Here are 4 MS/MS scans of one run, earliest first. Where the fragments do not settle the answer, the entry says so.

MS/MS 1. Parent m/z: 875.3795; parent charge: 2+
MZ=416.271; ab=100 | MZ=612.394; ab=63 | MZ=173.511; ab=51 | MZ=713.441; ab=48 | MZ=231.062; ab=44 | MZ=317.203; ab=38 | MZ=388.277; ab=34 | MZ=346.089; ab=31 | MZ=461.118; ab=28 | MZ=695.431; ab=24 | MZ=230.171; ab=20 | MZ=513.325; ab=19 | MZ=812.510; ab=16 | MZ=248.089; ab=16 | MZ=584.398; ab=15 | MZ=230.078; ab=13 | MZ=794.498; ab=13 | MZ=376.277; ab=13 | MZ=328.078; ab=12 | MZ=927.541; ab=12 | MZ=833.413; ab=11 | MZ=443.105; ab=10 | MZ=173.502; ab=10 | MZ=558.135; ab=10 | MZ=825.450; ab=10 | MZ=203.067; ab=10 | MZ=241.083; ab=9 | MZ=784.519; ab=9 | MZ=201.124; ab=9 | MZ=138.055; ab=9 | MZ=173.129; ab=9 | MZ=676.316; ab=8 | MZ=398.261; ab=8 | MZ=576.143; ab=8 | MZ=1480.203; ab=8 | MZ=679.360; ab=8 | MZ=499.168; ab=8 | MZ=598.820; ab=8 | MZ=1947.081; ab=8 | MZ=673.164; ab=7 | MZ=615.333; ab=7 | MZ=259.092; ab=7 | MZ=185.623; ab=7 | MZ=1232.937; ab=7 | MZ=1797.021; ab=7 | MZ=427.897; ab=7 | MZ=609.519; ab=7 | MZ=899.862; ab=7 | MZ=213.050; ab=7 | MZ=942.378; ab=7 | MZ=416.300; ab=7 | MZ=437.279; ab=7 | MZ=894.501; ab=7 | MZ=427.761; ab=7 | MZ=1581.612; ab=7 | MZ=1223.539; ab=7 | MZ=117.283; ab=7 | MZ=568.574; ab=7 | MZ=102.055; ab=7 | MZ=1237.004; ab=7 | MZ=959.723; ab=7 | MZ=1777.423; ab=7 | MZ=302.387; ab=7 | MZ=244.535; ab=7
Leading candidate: [TMT6plex]-SVPVTVDDDDDDND - 0.99
PTMs: a TMT 6/10/11-plex tag on the N-terminus | Calculated mass: 1748.7427 Da | Mass error: +1.0 ppm | Precursor neutral mass: 1748.744 Da | Specificity: one end was not made by the enzyme
Assigned peaks:
MZ=416.271; ab=100; ion=b2+ | MZ=612.394; ab=63; ion=b4+ | MZ=173.511; ab=51; ion=unassigned | MZ=713.441; ab=48; ion=b5+ | MZ=231.062; ab=44; ion=y2-NH3+ | MZ=317.203; ab=38; ion=b1+ | MZ=388.277; ab=34; ion=a2+ | MZ=346.089; ab=31; ion=y3-NH3+ | MZ=461.118; ab=28; ion=y4-NH3+ | MZ=695.431; ab=24; ion=b5-H2O+ | MZ=230.171; ab=20; ion=cleaved tag | MZ=513.325; ab=19; ion=b3+ | MZ=812.510; ab=16; ion=b6+ | MZ=248.089; ab=16; ion=y2+ | MZ=584.398; ab=15; ion=a4+ | MZ=230.078; ab=13; ion=y2-H2O+ | MZ=794.498; ab=13; ion=b6-H2O+ | MZ=376.277; ab=13; ion=unassigned | MZ=328.078; ab=12; ion=unassigned | MZ=927.541; ab=12; ion=b7+ | MZ=833.413; ab=11; ion=unassigned | MZ=443.105; ab=10; ion=unassigned | MZ=173.502; ab=10; ion=unassigned | MZ=558.135; ab=10; ion=unassigned | MZ=825.450; ab=10; ion=unassigned | MZ=203.067; ab=10; ion=unassigned | MZ=241.083; ab=9; ion=unassigned | MZ=784.519; ab=9; ion=a6+ | MZ=201.124; ab=9; ion=int VT | MZ=138.055; ab=9; ion=unassigned | MZ=173.129; ab=9; ion=int VT-CO | MZ=676.316; ab=8; ion=unassigned | MZ=398.261; ab=8; ion=b2-H2O+ | MZ=576.143; ab=8; ion=y5-NH3+ | MZ=1480.203; ab=8; ion=unassigned | MZ=679.360; ab=8; ion=unassigned | MZ=499.168; ab=8; ion=unassigned | MZ=598.820; ab=8; ion=unassigned | MZ=1947.081; ab=8; ion=unassigned | MZ=673.164; ab=7; ion=unassigned | MZ=615.333; ab=7; ion=unassigned | MZ=259.092; ab=7; ion=unassigned | MZ=185.623; ab=7; ion=unassigned | MZ=1232.937; ab=7; ion=unassigned | MZ=1797.021; ab=7; ion=unassigned | MZ=427.897; ab=7; ion=unassigned | MZ=609.519; ab=7; ion=unassigned | MZ=899.862; ab=7; ion=unassigned | MZ=213.050; ab=7; ion=unassigned | MZ=942.378; ab=7; ion=unassigned | MZ=416.300; ab=7; ion=unassigned | MZ=437.279; ab=7; ion=unassigned | MZ=894.501; ab=7; ion=unassigned | MZ=427.761; ab=7; ion=unassigned | MZ=1581.612; ab=7; ion=unassigned | MZ=1223.539; ab=7; ion=unassigned | MZ=117.283; ab=7; ion=unassigned | MZ=568.574; ab=7; ion=unassigned | MZ=102.055; ab=7; ion=unassigned | MZ=1237.004; ab=7; ion=unassigned | MZ=959.723; ab=7; ion=unassigned | MZ=1777.423; ab=7; ion=unassigned | MZ=302.387; ab=7; ion=unassigned | MZ=244.535; ab=7; ion=unassigned

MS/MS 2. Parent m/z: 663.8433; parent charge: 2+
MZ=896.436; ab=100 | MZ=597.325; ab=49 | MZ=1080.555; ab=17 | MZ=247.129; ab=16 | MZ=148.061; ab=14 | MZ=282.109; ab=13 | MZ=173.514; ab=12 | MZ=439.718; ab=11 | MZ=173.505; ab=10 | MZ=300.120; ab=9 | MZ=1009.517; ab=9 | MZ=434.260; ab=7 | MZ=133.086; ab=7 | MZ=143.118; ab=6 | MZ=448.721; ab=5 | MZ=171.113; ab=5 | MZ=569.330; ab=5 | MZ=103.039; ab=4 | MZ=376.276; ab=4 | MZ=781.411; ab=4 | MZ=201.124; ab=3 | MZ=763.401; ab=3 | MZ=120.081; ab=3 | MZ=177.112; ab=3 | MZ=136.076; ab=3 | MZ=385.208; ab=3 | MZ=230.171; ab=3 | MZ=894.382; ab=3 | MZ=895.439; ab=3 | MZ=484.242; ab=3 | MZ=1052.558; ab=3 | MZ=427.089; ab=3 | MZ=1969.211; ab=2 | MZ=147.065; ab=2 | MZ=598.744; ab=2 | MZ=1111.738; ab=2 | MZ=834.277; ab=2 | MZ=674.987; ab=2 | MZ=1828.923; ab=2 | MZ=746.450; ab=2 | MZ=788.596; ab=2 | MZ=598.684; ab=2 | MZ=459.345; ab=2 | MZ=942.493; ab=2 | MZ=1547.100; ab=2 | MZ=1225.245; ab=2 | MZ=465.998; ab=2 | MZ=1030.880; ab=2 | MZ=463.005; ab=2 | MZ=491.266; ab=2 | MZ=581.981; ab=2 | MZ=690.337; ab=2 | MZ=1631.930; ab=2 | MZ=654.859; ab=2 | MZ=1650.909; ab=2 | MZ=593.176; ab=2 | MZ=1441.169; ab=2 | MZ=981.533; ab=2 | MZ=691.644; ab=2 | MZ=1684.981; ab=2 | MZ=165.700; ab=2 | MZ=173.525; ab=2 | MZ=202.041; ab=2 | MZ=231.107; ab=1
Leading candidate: [TMT6plex]-GFYPSDIAVE - 0.99
PTMs: a TMT 6/10/11-plex tag on the N-terminus | Calculated mass: 1325.6706 Da | Mass error: +1.1 ppm | Precursor neutral mass: 1325.672 Da | Specificity: one end was not made by the enzyme
Assigned peaks:
MZ=896.436; ab=100; ion=b6+ | MZ=597.325; ab=49; ion=b3+ | MZ=1080.555; ab=17; ion=b8+ | MZ=247.129; ab=16; ion=y2+ | MZ=148.061; ab=14; ion=y1+ | MZ=282.109; ab=13; ion=int PSD-H2O | MZ=173.514; ab=12; ion=unassigned | MZ=439.718; ab=11; ion=unassigned | MZ=173.505; ab=10; ion=unassigned | MZ=300.120; ab=9; ion=int PSD | MZ=1009.517; ab=9; ion=b7+ | MZ=434.260; ab=7; ion=b2+ | MZ=133.086; ab=7; ion=unassigned | MZ=143.118; ab=6; ion=int AV-CO | MZ=448.721; ab=5; ion=unassigned | MZ=171.113; ab=5; ion=int AV | MZ=569.330; ab=5; ion=a3+ | MZ=103.039; ab=4; ion=unassigned | MZ=376.276; ab=4; ion=unassigned | MZ=781.411; ab=4; ion=b5+ | MZ=201.124; ab=3; ion=unassigned | MZ=763.401; ab=3; ion=b5-H2O+ | MZ=120.081; ab=3; ion=imm(F) | MZ=177.112; ab=3; ion=unassigned | MZ=136.076; ab=3; ion=imm(Y) | MZ=385.208; ab=3; ion=unassigned | MZ=230.171; ab=3; ion=cleaved tag | MZ=894.382; ab=3; ion=unassigned | MZ=895.439; ab=3; ion=unassigned | MZ=484.242; ab=3; ion=int PSDIA | MZ=1052.558; ab=3; ion=a8+ | MZ=427.089; ab=3; ion=unassigned | MZ=1969.211; ab=2; ion=unassigned | MZ=147.065; ab=2; ion=unassigned | MZ=598.744; ab=2; ion=unassigned | MZ=1111.738; ab=2; ion=unassigned | MZ=834.277; ab=2; ion=unassigned | MZ=674.987; ab=2; ion=unassigned | MZ=1828.923; ab=2; ion=unassigned | MZ=746.450; ab=2; ion=unassigned | MZ=788.596; ab=2; ion=unassigned | MZ=598.684; ab=2; ion=unassigned | MZ=459.345; ab=2; ion=unassigned | MZ=942.493; ab=2; ion=unassigned | MZ=1547.100; ab=2; ion=unassigned | MZ=1225.245; ab=2; ion=unassigned | MZ=465.998; ab=2; ion=unassigned | MZ=1030.880; ab=2; ion=unassigned | MZ=463.005; ab=2; ion=unassigned | MZ=491.266; ab=2; ion=unassigned | MZ=581.981; ab=2; ion=unassigned | MZ=690.337; ab=2; ion=unassigned | MZ=1631.930; ab=2; ion=unassigned | MZ=654.859; ab=2; ion=unassigned | MZ=1650.909; ab=2; ion=unassigned | MZ=593.176; ab=2; ion=unassigned | MZ=1441.169; ab=2; ion=unassigned | MZ=981.533; ab=2; ion=unassigned | MZ=691.644; ab=2; ion=unassigned | MZ=1684.981; ab=2; ion=unassigned | MZ=165.700; ab=2; ion=unassigned | MZ=173.525; ab=2; ion=unassigned | MZ=202.041; ab=2; ion=unassigned | MZ=231.107; ab=1; ion=unassigned

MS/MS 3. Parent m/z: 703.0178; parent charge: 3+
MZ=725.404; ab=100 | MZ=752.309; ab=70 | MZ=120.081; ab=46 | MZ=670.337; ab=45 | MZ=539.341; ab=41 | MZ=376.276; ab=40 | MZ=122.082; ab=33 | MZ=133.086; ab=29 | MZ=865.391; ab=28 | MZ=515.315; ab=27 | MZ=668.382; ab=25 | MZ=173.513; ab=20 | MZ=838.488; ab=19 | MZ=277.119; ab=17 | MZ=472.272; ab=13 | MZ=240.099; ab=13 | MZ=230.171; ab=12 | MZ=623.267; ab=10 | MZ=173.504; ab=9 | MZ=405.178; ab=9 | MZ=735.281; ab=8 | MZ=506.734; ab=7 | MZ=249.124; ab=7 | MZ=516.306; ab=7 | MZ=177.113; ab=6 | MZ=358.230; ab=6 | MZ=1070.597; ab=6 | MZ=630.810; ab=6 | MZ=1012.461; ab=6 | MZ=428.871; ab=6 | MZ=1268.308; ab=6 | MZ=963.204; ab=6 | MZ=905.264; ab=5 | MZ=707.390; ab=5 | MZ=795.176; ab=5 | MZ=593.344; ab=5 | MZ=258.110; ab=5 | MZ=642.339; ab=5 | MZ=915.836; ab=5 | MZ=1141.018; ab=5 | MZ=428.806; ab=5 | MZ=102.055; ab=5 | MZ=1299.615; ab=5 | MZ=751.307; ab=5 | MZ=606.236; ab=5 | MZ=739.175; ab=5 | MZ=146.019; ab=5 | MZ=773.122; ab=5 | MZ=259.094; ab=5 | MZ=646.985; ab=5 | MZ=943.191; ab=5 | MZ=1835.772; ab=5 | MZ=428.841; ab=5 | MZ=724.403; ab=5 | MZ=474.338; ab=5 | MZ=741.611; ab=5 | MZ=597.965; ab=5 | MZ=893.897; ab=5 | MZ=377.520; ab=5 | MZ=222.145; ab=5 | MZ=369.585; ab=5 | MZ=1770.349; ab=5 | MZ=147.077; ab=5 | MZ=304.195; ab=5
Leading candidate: [TMT6plex]-QNC[Trioxidation]ELFEQLGEYK[TMT6plex] - 0.90
PTMs: a TMT 6/10/11-plex tag on the N-terminus, trioxidation on C3 and a TMT 6/10/11-plex tag on K13 | Calculated mass: 2106.0345 Da | Mass error: -1.4 ppm | Precursor neutral mass: 2106.032 Da
Assigned peaks:
MZ=725.404; ab=100; ion=y4+ | MZ=752.309; ab=70; ion=b4+ | MZ=120.081; ab=46; ion=imm(F) | MZ=670.337; ab=45; ion=unassigned | MZ=539.341; ab=41; ion=y2+ | MZ=376.276; ab=40; ion=y1+ | MZ=122.082; ab=33; ion=unassigned | MZ=133.086; ab=29; ion=unassigned | MZ=865.391; ab=28; ion=b5+ | MZ=515.315; ab=27; ion=unassigned | MZ=668.382; ab=25; ion=y3+ | MZ=173.513; ab=20; ion=unassigned | MZ=838.488; ab=19; ion=y5+ | MZ=277.119; ab=17; ion=int FE | MZ=472.272; ab=13; ion=b2+ | MZ=240.099; ab=13; ion=int EQ-H2O | MZ=230.171; ab=12; ion=cleaved tag | MZ=623.267; ab=10; ion=b3+ | MZ=173.504; ab=9; ion=unassigned | MZ=405.178; ab=9; ion=int FEQ | MZ=735.281; ab=8; ion=b4-NH3+ | MZ=506.734; ab=7; ion=unassigned | MZ=249.124; ab=7; ion=int FE-CO | MZ=516.306; ab=7; ion=unassigned | MZ=177.113; ab=6; ion=unassigned | MZ=358.230; ab=6; ion=b1+ | MZ=1070.597; ab=6; ion=unassigned | MZ=630.810; ab=6; ion=unassigned | MZ=1012.461; ab=6; ion=b6+ | MZ=428.871; ab=6; ion=unassigned | MZ=1268.308; ab=6; ion=unassigned | MZ=963.204; ab=6; ion=unassigned | MZ=905.264; ab=5; ion=unassigned | MZ=707.390; ab=5; ion=y4-H2O+ | MZ=795.176; ab=5; ion=unassigned | MZ=593.344; ab=5; ion=unassigned | MZ=258.110; ab=5; ion=int EQ | MZ=642.339; ab=5; ion=unassigned | MZ=915.836; ab=5; ion=unassigned | MZ=1141.018; ab=5; ion=unassigned | MZ=428.806; ab=5; ion=unassigned | MZ=102.055; ab=5; ion=imm(E) | MZ=1299.615; ab=5; ion=unassigned | MZ=751.307; ab=5; ion=unassigned | MZ=606.236; ab=5; ion=b3-NH3+ | MZ=739.175; ab=5; ion=unassigned | MZ=146.019; ab=5; ion=unassigned | MZ=773.122; ab=5; ion=unassigned | MZ=259.094; ab=5; ion=unassigned | MZ=646.985; ab=5; ion=unassigned | MZ=943.191; ab=5; ion=unassigned | MZ=1835.772; ab=5; ion=unassigned | MZ=428.841; ab=5; ion=unassigned | MZ=724.403; ab=5; ion=unassigned | MZ=474.338; ab=5; ion=unassigned | MZ=741.611; ab=5; ion=unassigned | MZ=597.965; ab=5; ion=unassigned | MZ=893.897; ab=5; ion=unassigned | MZ=377.520; ab=5; ion=unassigned | MZ=222.145; ab=5; ion=unassigned | MZ=369.585; ab=5; ion=unassigned | MZ=1770.349; ab=5; ion=unassigned | MZ=147.077; ab=5; ion=unassigned | MZ=304.195; ab=5; ion=unassigned

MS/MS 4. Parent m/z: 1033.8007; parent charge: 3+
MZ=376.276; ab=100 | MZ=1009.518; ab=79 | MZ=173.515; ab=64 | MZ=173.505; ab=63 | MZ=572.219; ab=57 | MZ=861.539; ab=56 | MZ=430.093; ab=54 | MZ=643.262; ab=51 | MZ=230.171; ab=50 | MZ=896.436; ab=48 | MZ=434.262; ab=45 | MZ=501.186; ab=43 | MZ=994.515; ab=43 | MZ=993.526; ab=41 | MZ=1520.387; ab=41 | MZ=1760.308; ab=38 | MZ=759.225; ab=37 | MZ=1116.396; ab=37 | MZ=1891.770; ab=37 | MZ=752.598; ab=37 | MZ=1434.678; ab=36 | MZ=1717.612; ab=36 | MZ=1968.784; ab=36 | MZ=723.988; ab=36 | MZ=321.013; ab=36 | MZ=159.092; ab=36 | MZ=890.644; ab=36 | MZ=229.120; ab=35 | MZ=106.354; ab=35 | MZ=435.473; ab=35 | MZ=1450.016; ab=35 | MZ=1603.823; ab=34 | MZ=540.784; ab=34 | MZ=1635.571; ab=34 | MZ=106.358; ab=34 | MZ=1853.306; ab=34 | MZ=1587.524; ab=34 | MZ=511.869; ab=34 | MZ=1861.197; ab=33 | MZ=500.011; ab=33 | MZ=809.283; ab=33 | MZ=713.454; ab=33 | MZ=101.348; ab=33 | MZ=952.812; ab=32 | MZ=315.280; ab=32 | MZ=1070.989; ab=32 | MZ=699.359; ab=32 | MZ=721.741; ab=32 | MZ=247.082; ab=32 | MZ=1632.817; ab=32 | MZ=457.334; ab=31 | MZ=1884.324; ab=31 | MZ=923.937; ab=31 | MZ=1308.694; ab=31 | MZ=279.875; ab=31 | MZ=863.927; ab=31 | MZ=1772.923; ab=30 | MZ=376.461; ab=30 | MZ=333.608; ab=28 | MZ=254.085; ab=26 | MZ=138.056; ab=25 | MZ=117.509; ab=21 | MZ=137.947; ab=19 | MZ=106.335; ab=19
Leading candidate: [TMT6plex]-GFYPSDIS[Phospho]VEWESNGQPENNYK[TMT6plex] at M+1 - 0.15; [TMT6plex]-GFYPSDISVEWESN[Deamidated]GQPENNY[Phospho]K[TMT6plex] - 0.10
Precursor neutral mass: 3098.380 Da (M+1 peak)
Assigned peaks (best match):
MZ=376.276; ab=100; ion=y1+ | MZ=1009.518; ab=79; ion=b7+ | MZ=173.515; ab=64; ion=unassigned | MZ=173.505; ab=63; ion=unassigned | MZ=572.219; ab=57; ion=unassigned | MZ=861.539; ab=56; ion=unassigned | MZ=430.093; ab=54; ion=unassigned | MZ=643.262; ab=51; ion=unassigned | MZ=230.171; ab=50; ion=cleaved tag | MZ=896.436; ab=48; ion=b6+ | MZ=434.262; ab=45; ion=b2+ | MZ=501.186; ab=43; ion=unassigned | MZ=994.515; ab=43; ion=unassigned | MZ=993.526; ab=41; ion=y6+ | MZ=1520.387; ab=41; ion=unassigned | MZ=1760.308; ab=38; ion=unassigned | MZ=759.225; ab=37; ion=unassigned | MZ=1116.396; ab=37; ion=unassigned | MZ=1891.770; ab=37; ion=unassigned | MZ=752.598; ab=37; ion=unassigned | MZ=1434.678; ab=36; ion=unassigned | MZ=1717.612; ab=36; ion=unassigned | MZ=1968.784; ab=36; ion=unassigned | MZ=723.988; ab=36; ion=unassigned | MZ=321.013; ab=36; ion=unassigned | MZ=159.092; ab=36; ion=imm(W) | MZ=890.644; ab=36; ion=unassigned | MZ=229.120; ab=35; ion=unassigned | MZ=106.354; ab=35; ion=unassigned | MZ=435.473; ab=35; ion=unassigned | MZ=1450.016; ab=35; ion=unassigned | MZ=1603.823; ab=34; ion=unassigned | MZ=540.784; ab=34; ion=unassigned | MZ=1635.571; ab=34; ion=unassigned | MZ=106.358; ab=34; ion=unassigned | MZ=1853.306; ab=34; ion=unassigned | MZ=1587.524; ab=34; ion=unassigned | MZ=511.869; ab=34; ion=unassigned | MZ=1861.197; ab=33; ion=unassigned | MZ=500.011; ab=33; ion=unassigned | MZ=809.283; ab=33; ion=unassigned | MZ=713.454; ab=33; ion=unassigned | MZ=101.348; ab=33; ion=unassigned | MZ=952.812; ab=32; ion=unassigned | MZ=315.280; ab=32; ion=unassigned | MZ=1070.989; ab=32; ion=unassigned | MZ=699.359; ab=32; ion=unassigned | MZ=721.741; ab=32; ion=unassigned | MZ=247.082; ab=32; ion=unassigned | MZ=1632.817; ab=32; ion=unassigned | MZ=457.334; ab=31; ion=unassigned | MZ=1884.324; ab=31; ion=unassigned | MZ=923.937; ab=31; ion=unassigned | MZ=1308.694; ab=31; ion=unassigned | MZ=279.875; ab=31; ion=unassigned | MZ=863.927; ab=31; ion=unassigned | MZ=1772.923; ab=30; ion=unassigned | MZ=376.461; ab=30; ion=unassigned | MZ=333.608; ab=28; ion=unassigned | MZ=254.085; ab=26; ion=unassigned | MZ=138.056; ab=25; ion=unassigned | MZ=117.509; ab=21; ion=unassigned | MZ=137.947; ab=19; ion=unassigned | MZ=106.335; ab=19; ion=unassigned

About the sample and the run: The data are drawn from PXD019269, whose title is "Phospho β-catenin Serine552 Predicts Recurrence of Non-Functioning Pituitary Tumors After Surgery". The sample was prepared from Homo sapiens. Phosphoproteomic comparison of non-functioning pituitary neuroendocrine tumours grouped as non-invasive/non-recurrent, invasive and recurrent, aiming to find phosphorylation markers of recurrence after surgery. Tumour lysates were pooled per subgroup, TMT 4-plex labelled, combined, fractionated into 12 fractions and each fraction run in duplicate. SDS lysis of frozen tumour tissue, pooling per subgroup, trypsin digestion, TMT 4-plex labelling, basic pH RP fractionation into 12 fractions, TiO2 phosphopeptide enrichment; nanoLC-MS/MS on Orbitrap Fusion/Velos, HCD, data-dependent. The sample: material: pituitary tumour tissue; clinical group: non-functioning pituitary tumour; extract: TiO2 phosphopeptide enrichment; tmt channels: non-invasive/non-recurrent (126), invasive (127, 129), recurrent (130); fraction: bRPLC fraction 5. Protease used: trypsin. Fragmentation by HCD.